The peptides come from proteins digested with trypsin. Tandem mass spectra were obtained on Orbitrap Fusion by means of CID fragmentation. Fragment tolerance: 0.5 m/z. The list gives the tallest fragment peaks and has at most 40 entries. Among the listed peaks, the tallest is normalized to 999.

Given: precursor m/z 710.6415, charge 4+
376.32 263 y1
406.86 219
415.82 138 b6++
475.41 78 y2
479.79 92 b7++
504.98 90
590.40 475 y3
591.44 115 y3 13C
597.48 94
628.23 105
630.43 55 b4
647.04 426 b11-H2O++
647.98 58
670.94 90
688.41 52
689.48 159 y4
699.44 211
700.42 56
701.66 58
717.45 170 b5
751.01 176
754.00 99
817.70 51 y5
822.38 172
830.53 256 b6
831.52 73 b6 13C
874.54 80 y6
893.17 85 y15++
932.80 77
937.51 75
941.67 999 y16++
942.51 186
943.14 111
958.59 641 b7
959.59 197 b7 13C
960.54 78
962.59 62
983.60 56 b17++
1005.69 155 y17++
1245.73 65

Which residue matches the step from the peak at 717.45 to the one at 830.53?
A gap of 113.08 fits leucine or isoleucine (L/I), residue mass 113.08.

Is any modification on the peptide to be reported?
Yes, it is modified: a TMT 6/10/11-plex tag on the N-terminus and a TMT 6/10/11-plex tag on K23.

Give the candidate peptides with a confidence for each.
[TMT6plex]-ATDLSIQPPSADLEVQAGQVDVK[TMT6plex]
How sure: very high

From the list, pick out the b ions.
b4, b5, b6, b7 and b17.

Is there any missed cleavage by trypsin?
No site was missed.

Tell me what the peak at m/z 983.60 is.
The peak at m/z 983.60 is the ion b17++, which here means the first 17 residues (ATDLSIQPPSADLEVQA), charge 2+.